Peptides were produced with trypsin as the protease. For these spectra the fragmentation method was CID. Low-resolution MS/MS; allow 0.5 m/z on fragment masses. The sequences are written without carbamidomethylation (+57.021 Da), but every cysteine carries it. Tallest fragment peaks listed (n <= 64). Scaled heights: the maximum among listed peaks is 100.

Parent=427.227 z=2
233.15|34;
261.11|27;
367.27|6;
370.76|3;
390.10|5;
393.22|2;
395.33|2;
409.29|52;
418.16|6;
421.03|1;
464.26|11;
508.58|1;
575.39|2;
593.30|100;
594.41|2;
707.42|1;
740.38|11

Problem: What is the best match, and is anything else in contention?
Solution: LFEAM[Oxidation]VK (confidence 0.99)

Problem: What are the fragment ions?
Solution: 393.22 y3 +M[Oxidation]VK, 464.26 y4 +A, 593.30 y5 +E, 740.38 y6 +F, 370.76 y6^2, 261.11 b2 +LF, 390.10 b3 +E, 707.42 b6 +AM[Oxidation]V, 233.15 a2, 418.16 prec-H2O^2, 594.41 y5 iso1